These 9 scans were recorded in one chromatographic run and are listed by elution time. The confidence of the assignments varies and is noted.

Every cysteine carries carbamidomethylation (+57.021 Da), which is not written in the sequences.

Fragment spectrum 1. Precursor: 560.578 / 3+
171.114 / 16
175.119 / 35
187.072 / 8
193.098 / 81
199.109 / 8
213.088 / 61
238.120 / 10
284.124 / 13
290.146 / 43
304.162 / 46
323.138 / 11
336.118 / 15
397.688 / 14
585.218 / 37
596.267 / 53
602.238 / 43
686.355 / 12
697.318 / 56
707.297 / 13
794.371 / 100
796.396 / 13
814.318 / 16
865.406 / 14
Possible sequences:
- DKDENPDAPTYEER with an M+1 precursor | near certain, 99%
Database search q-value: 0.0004; Protein: H/ACA ribonucleoprotein complex subunit 2 (THAPSDRAFT_37442, B8CCB5); Protein positions: 8-21; Stretches of unproven order: D1-N5, P6-D7, Y11-E12
Assigned peaks:
175.119 → y1
304.162 → y2
596.267 → y4
697.318 → y5
794.371 → y6
397.688 → y6²⁺
865.406 → y7
602.238 → b5
814.318 → b7
585.218 → b5-NH3
171.114 → PT-CO internal
187.072 → DA internal
199.109 → PT internal
213.088 → PD internal
284.124 → PDA internal

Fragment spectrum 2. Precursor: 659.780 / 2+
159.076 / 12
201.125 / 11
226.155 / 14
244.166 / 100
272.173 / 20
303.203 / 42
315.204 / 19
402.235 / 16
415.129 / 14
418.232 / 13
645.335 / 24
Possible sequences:
- ADDNEEGWSAPK | very likely, 90%
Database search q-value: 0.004; Protein: Thylakoid membrane protein (THAPSDRAFT_4382, B8BZ46); Protein positions: 49-60; Termini: one end was not made by the enzyme; Stretches of unproven order: A1-E6, G7-W8, P11-K12
Assigned peaks:
244.166 → y2
315.204 → y3
402.235 → y4
645.335 → y6
226.155 → y2-H2O
159.076 → a2

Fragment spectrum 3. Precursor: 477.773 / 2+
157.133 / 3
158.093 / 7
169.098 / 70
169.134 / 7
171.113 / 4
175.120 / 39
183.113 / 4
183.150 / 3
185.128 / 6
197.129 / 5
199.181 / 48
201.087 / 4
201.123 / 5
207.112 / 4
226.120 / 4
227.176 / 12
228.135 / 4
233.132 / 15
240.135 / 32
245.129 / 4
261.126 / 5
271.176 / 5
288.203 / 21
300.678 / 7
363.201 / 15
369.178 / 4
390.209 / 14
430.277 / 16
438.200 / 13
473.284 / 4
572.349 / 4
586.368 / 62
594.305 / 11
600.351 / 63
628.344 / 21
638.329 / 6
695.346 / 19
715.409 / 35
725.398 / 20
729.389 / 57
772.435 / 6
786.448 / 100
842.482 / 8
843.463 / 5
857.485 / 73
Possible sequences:
- PAAEGVAALR | near certain, 99%
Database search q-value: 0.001; Protein: Uncharacterized protein (THAPSDRAFT_23205, B8C429); Protein positions: 127-136; Stretches of unproven order: G5-V6
Assigned peaks:
175.120 → y1
288.203 → y2
430.277 → y4
586.368 → y6
715.409 → y7
786.448 → y8
857.485 → y9
169.098 → b2
240.135 → b3
369.178 → b4
158.093 → y1-NH3
271.176 → y2-NH3
157.133 → AL-CO internal
171.113 → VA internal
185.128 → AL internal
201.087 → AE internal
228.135 → GVA internal

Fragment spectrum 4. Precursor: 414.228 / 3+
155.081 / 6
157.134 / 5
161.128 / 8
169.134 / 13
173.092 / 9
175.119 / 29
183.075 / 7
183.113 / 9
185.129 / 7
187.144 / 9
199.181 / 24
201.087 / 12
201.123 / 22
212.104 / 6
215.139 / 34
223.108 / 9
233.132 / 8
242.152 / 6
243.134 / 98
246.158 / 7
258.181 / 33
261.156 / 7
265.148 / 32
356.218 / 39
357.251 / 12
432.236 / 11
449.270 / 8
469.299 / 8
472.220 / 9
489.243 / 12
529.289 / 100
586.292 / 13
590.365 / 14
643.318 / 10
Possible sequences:
- IELLQGPNNNK with an M+1 precursor | near certain, 99%
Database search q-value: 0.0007; Stretches of unproven order: I1-E2, N10-K11
Assigned peaks:
261.156 → y2
489.243 → y4
586.292 → y5
643.318 → y6
243.134 → b2
356.218 → b3
469.299 → b4
472.220 → y4-NH3
215.139 → a2

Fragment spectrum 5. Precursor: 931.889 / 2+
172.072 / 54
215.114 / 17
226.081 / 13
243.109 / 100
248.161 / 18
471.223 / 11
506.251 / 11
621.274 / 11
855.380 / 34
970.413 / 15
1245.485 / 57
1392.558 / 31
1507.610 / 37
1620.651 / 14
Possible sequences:
- NGALDFGW(+31.99)DSFDEETK | very likely, 85%
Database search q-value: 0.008; Stretches of unproven order: N1-G2, G7-W8, S10-F11, T15-K16
Assigned peaks:
248.161 → y2
506.251 → y4
621.274 → y5
855.380 → y7
970.413 → y8
1245.485 → y10
1392.558 → y11
1507.610 → y12
1620.651 → y13
172.072 → b2
243.109 → b3
471.223 → b5
226.081 → b3-NH3
215.114 → a3

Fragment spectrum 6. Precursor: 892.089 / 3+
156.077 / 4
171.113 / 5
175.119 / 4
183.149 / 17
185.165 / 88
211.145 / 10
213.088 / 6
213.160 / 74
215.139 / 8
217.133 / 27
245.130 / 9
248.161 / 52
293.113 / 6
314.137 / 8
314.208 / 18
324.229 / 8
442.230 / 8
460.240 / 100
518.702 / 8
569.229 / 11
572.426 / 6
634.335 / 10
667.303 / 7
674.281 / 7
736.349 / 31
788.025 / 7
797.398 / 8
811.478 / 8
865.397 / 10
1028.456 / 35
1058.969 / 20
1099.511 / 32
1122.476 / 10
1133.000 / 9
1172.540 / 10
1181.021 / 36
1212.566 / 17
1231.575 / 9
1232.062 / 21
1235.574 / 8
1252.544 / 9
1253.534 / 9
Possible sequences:
- VITPFGGEGENEPLLAYEFEPDTK with a sodium ion in place of a proton (+21.982 Da); the site is not settled | toss-up, 40%
Assigned peaks:
248.161 → y2
460.240 → y4
736.349 → y6
865.397 → y7
1028.456 → y8
1212.566 → y10
1058.969 → y19²⁺
1181.021 → y21²⁺
213.160 → b2
314.208 → b3
1252.544 → b12
442.230 → y4-H2O
185.165 → a2
183.149 → PL-CO internal
211.145 → PL internal
213.088 → PD internal
215.139 → IT internal
217.133 → PF-CO internal
245.130 → PF internal
293.113 → YE internal
314.137 → PDT internal
324.229 → PLL internal

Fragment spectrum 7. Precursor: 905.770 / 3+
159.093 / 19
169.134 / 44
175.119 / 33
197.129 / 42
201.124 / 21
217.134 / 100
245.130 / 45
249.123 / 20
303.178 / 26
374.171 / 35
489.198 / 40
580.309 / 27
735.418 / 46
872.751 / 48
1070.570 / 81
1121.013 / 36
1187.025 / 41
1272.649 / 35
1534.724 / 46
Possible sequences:
- VPFEDTVYDIDFDSPTHGYIVGAR with an M+2 precursor | very likely, 90%
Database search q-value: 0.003; Protein: Photosynthesis system II assembly factor Ycf48/Hcf136-like domain-containing protein (THAPSDRAFT_11822, B8CFN3); Protein positions: 83-106; Stretches of unproven order: V1-P2, F3-E4, D5-I10, D11-F12, D13-S14, P15-H17, G18-V21, G22-A23
Assigned peaks:
175.119 → y1
303.178 → y3
735.418 → y7
1070.570 → y10
1272.649 → y12
1534.724 → y14
1121.013 → y20²⁺
197.129 → b2
169.134 → a2
201.124 → TV internal
217.134 → PF-CO internal
245.130 → PF internal
374.171 → PFE internal
489.198 → PFED internal

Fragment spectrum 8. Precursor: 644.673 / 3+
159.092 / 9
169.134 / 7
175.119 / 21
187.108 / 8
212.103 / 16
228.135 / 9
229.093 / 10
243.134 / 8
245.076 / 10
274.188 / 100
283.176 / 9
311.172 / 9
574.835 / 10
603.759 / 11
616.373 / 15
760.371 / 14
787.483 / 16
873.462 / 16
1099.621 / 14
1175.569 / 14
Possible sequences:
- YKDDPNVLLLHYADVR with an M+1 precursor | very likely, 90%
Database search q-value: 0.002; Protein: Sulfotransferase domain-containing protein (THAPSDRAFT_261711, B8BX85); Protein positions: 12-27; Stretches of unproven order: Y1-V7, H11-D14
Assigned peaks:
175.119 → y1
274.188 → y2
760.371 → y6
873.462 → y7
1099.621 → y9
212.103 → PN internal
311.172 → PNV internal

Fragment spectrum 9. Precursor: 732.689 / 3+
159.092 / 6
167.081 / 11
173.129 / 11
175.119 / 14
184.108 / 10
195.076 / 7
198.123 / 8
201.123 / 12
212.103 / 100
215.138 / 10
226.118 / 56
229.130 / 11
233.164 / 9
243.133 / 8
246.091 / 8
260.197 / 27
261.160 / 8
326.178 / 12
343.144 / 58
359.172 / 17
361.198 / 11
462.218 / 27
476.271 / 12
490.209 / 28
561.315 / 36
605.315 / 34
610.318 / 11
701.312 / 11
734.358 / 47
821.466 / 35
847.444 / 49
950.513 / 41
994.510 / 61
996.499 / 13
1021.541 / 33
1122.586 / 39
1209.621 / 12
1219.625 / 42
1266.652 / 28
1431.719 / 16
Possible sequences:
- GAFPNMFPNPQFLEESEIK with an M+1 precursor | very likely, 85%
- GAFPNMFPN(+0.98)PQFLEESEIK | long shot, 5%
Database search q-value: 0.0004; Protein: Fucoxanthin chlorophyll a/c light-harvesting protein (Lhcr10, B8C2Y4); Protein positions: 68-86; Stretches of unproven order: G1-N9, P10-Q11, S16-E17, I18-K19
Assigned peaks (best match):
260.197 → y2
476.271 → y4
605.315 → y5
734.358 → y6
847.444 → y7
994.510 → y8
1219.625 → y10
610.318 → y10²⁺
359.172 → y6-NH3²⁺
343.144 → PNM internal
490.209 → FPNM internal
701.312 → PNMFPN internal

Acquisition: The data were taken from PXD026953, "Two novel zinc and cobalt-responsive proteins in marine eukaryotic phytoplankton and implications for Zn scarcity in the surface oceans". The study asks how marine diatoms respond at the proteome level to scarce zinc and cobalt, and identifies two Zn/Co responsive proteins (ZCRP-A and ZCRP-B). In this dataset, Thalassiosira pseudonana cultures grown with added zinc (no cobalt) or with a range of added cobalt (no zinc) were analysed by label-free global proteomics. Log-phase biomass pooled from duplicate cultures; SDS/HEPES lysis, DTT/iodoacetamide, magnetic bead (SP3-like) cleanup, overnight trypsin digestion; reverse-phase LC-MS/MS on a Q Exactive, technical triplicate injections, spectral counting. Experimental condition: organism: Thalassiosira pseudonana; strain: CCMP1335; material: whole cells; treatment: cobalt added (no zinc); time: log phase; medium: EDTA-buffered trace metal seawater medium. Cleaved with trypsin. Note that the instrument was Q Exactive.